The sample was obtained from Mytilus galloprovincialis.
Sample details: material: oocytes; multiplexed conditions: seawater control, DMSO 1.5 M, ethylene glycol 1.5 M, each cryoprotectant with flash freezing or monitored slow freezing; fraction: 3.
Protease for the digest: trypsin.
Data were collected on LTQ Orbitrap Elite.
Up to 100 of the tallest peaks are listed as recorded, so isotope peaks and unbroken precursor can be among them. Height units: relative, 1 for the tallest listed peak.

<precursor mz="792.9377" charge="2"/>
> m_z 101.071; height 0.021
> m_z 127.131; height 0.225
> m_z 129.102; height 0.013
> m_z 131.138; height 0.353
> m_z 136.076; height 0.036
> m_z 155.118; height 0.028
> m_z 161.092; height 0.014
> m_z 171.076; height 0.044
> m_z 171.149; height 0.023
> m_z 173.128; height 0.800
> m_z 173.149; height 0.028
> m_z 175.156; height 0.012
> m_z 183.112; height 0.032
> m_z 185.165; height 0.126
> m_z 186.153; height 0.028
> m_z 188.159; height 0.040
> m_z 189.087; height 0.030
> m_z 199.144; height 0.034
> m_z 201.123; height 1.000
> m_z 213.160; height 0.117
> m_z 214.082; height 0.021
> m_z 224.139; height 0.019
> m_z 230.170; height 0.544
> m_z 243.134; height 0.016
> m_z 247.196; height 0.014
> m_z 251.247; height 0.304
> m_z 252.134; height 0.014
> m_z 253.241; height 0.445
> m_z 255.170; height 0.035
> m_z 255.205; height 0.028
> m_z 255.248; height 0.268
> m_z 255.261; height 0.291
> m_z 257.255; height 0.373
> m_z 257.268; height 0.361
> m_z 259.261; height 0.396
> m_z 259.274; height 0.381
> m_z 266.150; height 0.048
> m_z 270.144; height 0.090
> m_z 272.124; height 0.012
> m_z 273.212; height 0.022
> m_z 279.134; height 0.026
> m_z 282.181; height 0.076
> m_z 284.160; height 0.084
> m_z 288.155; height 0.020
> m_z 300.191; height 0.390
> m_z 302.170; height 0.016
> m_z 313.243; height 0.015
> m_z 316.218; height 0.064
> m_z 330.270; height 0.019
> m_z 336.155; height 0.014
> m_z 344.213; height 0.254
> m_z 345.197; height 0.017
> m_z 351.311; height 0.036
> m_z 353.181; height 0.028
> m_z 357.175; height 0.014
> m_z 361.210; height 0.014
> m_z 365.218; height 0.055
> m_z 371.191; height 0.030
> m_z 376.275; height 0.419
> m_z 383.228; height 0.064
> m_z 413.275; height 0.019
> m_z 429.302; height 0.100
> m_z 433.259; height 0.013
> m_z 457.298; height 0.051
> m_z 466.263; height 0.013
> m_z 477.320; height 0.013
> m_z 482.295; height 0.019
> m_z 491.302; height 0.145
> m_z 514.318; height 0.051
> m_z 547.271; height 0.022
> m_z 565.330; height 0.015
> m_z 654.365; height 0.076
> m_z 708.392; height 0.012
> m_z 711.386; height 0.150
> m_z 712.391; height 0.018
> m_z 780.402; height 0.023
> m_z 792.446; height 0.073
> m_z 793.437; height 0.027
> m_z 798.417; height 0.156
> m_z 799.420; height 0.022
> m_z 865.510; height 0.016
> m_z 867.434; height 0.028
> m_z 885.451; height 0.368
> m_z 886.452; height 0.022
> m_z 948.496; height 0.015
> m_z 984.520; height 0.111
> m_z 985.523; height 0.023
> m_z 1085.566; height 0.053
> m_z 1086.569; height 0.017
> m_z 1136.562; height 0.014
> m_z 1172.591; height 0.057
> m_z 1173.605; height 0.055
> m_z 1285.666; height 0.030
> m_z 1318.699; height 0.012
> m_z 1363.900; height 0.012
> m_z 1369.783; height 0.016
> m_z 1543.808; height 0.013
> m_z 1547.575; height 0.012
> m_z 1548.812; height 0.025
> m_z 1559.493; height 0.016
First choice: TVVLSTVSSGYDK(+229.16)
Est. probability: 99%
Modified residues: a TMT 6/10/11-plex tag on K13
Molecular formula: C67[13C]4H118N15[15N]O24
Calculated monoisotopic mass: 1583.8609 Da
Mass error: -0.1 ppm
Matched intensity: 57%
Cleavages seen: 11 of 12
Residues whose order the peaks leave open: T1-V2
Peak labels: 127.13 reporter ion, 131.14 reporter ion, 136.08 imm Y, 161.09 internal-ST-CO, 171.08 internal-ST-H2O, 171.15 internal-VV-CO, 173.13 a2, 183.11 b2-H2O, 185.17 internal-VL-CO, 189.09 internal-ST, 199.14 internal-VV, 201.12 b2, 213.16 internal-VL, 230.17 cleaved tag, 270.14 internal-STV-H2O, 282.18 b3-H2O, 284.16 internal-LST-H2O, 288.16 internal-STV, 300.19 b3, 302.17 internal-LST, 376.28 y1, 413.28 b4, 482.30 b5-H2O, 491.30 y2, 654.37 y3, 711.39 y4, 712.39 y4 isotope, 780.40 y5-H2O, 798.42 y5, 799.42 y5 isotope, 867.43 y6-H2O, 885.45 y6, 886.45 y6 isotope, 984.52 y7, 985.52 y7 isotope, 1085.57 y8, 1086.57 y8 isotope, 1172.59 y9, 1173.61 y9 isotope